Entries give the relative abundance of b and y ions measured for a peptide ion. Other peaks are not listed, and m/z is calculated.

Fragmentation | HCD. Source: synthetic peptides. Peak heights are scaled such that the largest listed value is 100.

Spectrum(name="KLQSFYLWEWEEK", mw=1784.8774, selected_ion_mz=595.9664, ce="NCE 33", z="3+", mz=[147.11, 242.19, 276.16, 370.24, 405.20, 453.70, 457.28, 533.79, 591.28, 604.35, 720.32, 767.41, 880.49, 906.40, 1019.48, 1066.57, 1182.55, 1195.61], intensity=[19, 5, 45, 12, 27, 5, 13, 3, 99, 78, 90, 97, 55, 100, 19, 6, 3, 3], annotation=["y1", "b2", "y2", "b3", "y3", "y6 2+", "b4", "b8 2+", "y4", "b5", "y5", "b6", "b7", "y6", "y7", "b8", "y8", "b9"])

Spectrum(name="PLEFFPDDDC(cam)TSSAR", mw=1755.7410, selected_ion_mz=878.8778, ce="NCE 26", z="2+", mz=[175.12, 211.14, 340.19, 420.22, 487.26, 562.22, 634.32, 635.75, 681.30, 731.38, 773.81, 796.33, 846.40, 911.35, 961.43, 1026.38, 1123.43, 1270.50, 1417.57, 1546.61], intensity=[1, 18, 35, 1, 28, 8, 26, 5, 6, 1, 2, 5, 2, 6, 1, 4, 100, 22, 11, 6], annotation=["y1", "b2", "b3", "y4", "b4", "y10 2+", "b5", "y11 2+", "y6", "b6", "y13 2+", "y7", "b7", "y8", "b8", "y9", "y10", "y11", "y12", "y13"])

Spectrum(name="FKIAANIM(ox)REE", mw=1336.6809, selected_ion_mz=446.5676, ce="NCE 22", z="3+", mz=[148.06, 266.17, 276.17, 290.62, 323.19, 347.17, 379.73, 389.25, 404.19, 433.20, 439.71, 453.25, 460.29, 475.22, 531.33, 531.77, 580.24, 595.81, 645.37, 693.32, 758.46, 807.37, 878.40], intensity=[10, 1, 21, 6, 17, 47, 9, 8, 7, 42, 7, 2, 11, 2, 14, 12, 100, 25, 39, 23, 5, 3, 3], annotation=["y1", "b5 2+", "b2", "y4 2+", "b6 2+", "y5 2+", "b7 2+", "b3", "y6 2+", "y3", "y7 2+", "b8 2+", "b4", "y8 2+", "b5", "y9 2+", "y4", "y10 2+", "b6", "y5", "b7", "y6", "y7"])

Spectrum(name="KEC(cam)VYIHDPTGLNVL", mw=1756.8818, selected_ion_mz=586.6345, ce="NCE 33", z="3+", mz=[132.10, 231.17, 258.14, 418.18, 465.73, 483.26, 517.24, 523.24, 571.77, 622.29, 650.80, 680.31, 707.35, 750.88, 764.37, 793.39, 813.90, 930.45, 1045.48], intensity=[100, 22, 5, 5, 3, 27, 8, 41, 5, 15, 96, 9, 57, 8, 76, 14, 5, 8, 21], annotation=["y1", "y2", "b2", "b3", "b7 2+", "y9 2+", "b4", "b8 2+", "b9 2+", "b10 2+", "b11 2+", "b5", "b12 2+", "y13 2+", "b13 2+", "b6", "b14 2+", "b7", "b8"])

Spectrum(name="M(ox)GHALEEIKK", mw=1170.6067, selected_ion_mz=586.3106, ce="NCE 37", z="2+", mz=[147.11, 205.06, 275.21, 342.12, 388.29, 413.16, 484.28, 512.79, 517.33, 526.24, 646.38, 655.29, 759.46, 784.33, 830.50, 897.41, 967.56, 1024.58], intensity=[88, 12, 91, 64, 30, 52, 79, 16, 15, 34, 20, 37, 44, 100, 82, 30, 9, 6], annotation=["y1", "b2", "y2", "b3", "y3", "b4", "y8 2+", "y9 2+", "y4", "b5", "y5", "b6", "y6", "b7", "y7", "b8", "y8", "y9"])

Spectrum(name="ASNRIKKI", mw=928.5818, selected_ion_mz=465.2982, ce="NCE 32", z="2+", mz=[132.10, 159.08, 260.20, 386.26, 388.29, 399.75, 429.22, 429.78, 542.30, 670.40, 771.52, 798.49, 858.55], intensity=[6, 5, 29, 2, 4, 46, 17, 8, 14, 100, 7, 14, 4], annotation=["y1", "b2", "y2", "y6 2+", "y3", "b7 2+", "b4", "y7 2+", "b5", "b6", "y6", "b7", "y7"])

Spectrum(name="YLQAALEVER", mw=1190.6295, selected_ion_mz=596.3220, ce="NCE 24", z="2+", mz=[175.12, 277.15, 304.16, 323.18, 358.70, 403.23, 405.21, 458.25, 476.25, 514.79, 532.27, 547.29, 645.36, 660.37, 716.39, 787.43, 789.41, 888.48, 915.49, 1028.57], intensity=[6, 57, 10, 2, 2, 17, 49, 67, 20, 16, 38, 15, 49, 8, 61, 100, 2, 1, 96, 5], annotation=["y1", "b2", "y2", "y5 2+", "y6 2+", "y3", "b3", "y8 2+", "b4", "y9 2+", "y4", "b5", "y5", "b6", "y6", "y7", "b7", "b8", "y8", "y9"])

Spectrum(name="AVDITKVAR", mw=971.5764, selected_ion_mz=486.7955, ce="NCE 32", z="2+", mz=[171.11, 175.12, 237.16, 246.16, 286.14, 287.69, 344.23, 345.22, 399.22, 401.74, 451.28, 473.32, 500.27, 574.37, 628.37, 687.45, 727.43, 798.47, 802.48, 901.55], intensity=[30, 18, 1, 5, 40, 5, 9, 14, 3, 33, 15, 21, 1, 77, 1, 26, 1, 1, 100, 2], annotation=["b2", "y1", "y4 2+", "y2", "b3", "y5 2+", "y6 2+", "y3", "b4", "y7 2+", "y8 2+", "y4", "b5", "y5", "b6", "y6", "b7", "b8", "y7", "y8"])

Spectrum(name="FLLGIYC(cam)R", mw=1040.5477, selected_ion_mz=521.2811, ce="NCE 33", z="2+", mz=[175.12, 261.16, 306.15, 335.15, 374.24, 391.20, 431.27, 498.21, 611.30, 668.32, 781.40, 894.49], intensity=[8, 43, 2, 3, 1, 3, 2, 22, 11, 81, 100, 8], annotation=["y1", "b2", "y4 2+", "y2", "b3", "y6 2+", "b4", "y3", "y4", "y5", "y6", "y7"])

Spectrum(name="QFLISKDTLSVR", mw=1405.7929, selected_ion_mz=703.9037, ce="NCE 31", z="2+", mz=[175.12, 274.19, 276.13, 361.22, 389.22, 409.74, 453.26, 474.30, 502.30, 509.80, 566.34, 575.35, 639.87, 690.38, 818.47, 832.46, 905.51, 1018.59, 1131.67, 1278.74], intensity=[11, 2, 40, 9, 44, 3, 12, 5, 4, 9, 18, 29, 10, 33, 23, 1, 100, 47, 31, 2], annotation=["y1", "y2", "b2", "y3", "b3", "y7 2+", "y8 2+", "y4", "b4", "y9 2+", "y10 2+", "y5", "y11 2+", "y6", "y7", "b7", "y8", "y9", "y10", "y11"])

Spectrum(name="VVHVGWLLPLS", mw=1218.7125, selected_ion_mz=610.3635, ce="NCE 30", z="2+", mz=[106.05, 110.07, 219.13, 316.19, 336.20, 396.23, 429.27, 435.27, 452.77, 492.29, 501.30, 678.37, 791.46, 904.54, 1001.59, 1114.68], intensity=[3, 2, 7, 100, 15, 3, 6, 11, 8, 7, 8, 21, 60, 86, 2, 1], annotation=["y1", "imm H", "y2", "y3", "b3", "b7 2+", "y4", "b4", "b8 2+", "b5", "b9 2+", "b6", "b7", "b8", "b9", "b10"])

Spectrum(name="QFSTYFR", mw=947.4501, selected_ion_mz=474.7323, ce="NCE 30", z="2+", mz=[175.12, 276.13, 322.19, 363.17, 485.25, 586.30, 673.33, 820.40], intensity=[26, 4, 37, 2, 82, 30, 100, 19], annotation=["y1", "b2", "y2", "b3", "y3", "y4", "y5", "y6"])

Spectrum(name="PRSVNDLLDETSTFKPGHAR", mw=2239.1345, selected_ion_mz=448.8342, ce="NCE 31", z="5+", mz=[171.10, 175.12, 192.11, 220.63, 246.16, 254.16, 269.15, 277.66, 333.20, 334.18, 335.17, 341.19, 383.21, 391.71, 406.73, 440.26, 457.25, 500.77, 505.77, 537.29, 551.29, 554.30, 615.81, 664.33, 665.38, 669.33, 673.33, 729.87, 782.42, 812.45, 895.50, 913.50, 1000.53, 1010.53], intensity=[1, 8, 1, 1, 4, 4, 9, 8, 9, 2, 38, 5, 4, 7, 7, 12, 12, 23, 7, 100, 21, 11, 10, 4, 14, 71, 19, 2, 23, 9, 2, 3, 2, 4], annotation=["b3 2+", "y1", "y3 2+", "b4 2+", "y2", "b2", "y5 2+", "b5 2+", "y6 2+", "y9 3+", "b6 2+", "b3", "y3", "b7 2+", "y7 2+", "b4", "y8 2+", "y9 2+", "b9 2+", "y5", "y10 2+", "b5", "y11 2+", "b12 2+", "y6", "b6", "y12 2+", "y13 2+", "b7", "y7", "b8", "y8", "y9", "b9"])